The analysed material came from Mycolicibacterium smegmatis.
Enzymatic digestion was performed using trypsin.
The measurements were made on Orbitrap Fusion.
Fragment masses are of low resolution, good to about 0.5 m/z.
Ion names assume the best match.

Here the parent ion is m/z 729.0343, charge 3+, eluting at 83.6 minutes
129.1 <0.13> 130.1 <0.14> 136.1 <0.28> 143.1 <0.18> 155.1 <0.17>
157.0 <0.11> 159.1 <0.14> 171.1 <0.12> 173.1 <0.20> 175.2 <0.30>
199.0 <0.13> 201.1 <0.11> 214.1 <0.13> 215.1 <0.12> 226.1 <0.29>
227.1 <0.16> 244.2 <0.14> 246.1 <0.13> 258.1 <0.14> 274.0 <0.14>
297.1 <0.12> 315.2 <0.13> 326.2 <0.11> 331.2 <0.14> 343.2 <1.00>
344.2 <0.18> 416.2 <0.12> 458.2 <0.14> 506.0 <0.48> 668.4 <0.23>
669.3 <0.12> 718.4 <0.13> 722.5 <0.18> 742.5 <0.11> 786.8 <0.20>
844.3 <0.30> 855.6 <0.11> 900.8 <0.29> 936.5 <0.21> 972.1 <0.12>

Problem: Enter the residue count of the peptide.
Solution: The peptide has 21 residues.

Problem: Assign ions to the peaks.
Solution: y1+ +R = 175.2, y2+ +A = 246.1, y3+ +P = 343.2, y4+ +D = 458.2, y9++ = 506.0, y15++ = 844.3, y16++ +L = 900.8, y17++ +A = 936.5, b2+ +AT = 173.1, b3+ +A = 244.2, b4+ +A = 315.2, y3-NH3+ = 326.2, b2-H2O+ = 155.1, b3-H2O+ = 226.1, b4-H2O+ = 297.1, b17-H2O++ = 855.6

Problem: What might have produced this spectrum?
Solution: ATAAALDEGLFDPLRADDPAR
How sure: firm, 99%

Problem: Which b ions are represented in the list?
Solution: b2, b3 and b4.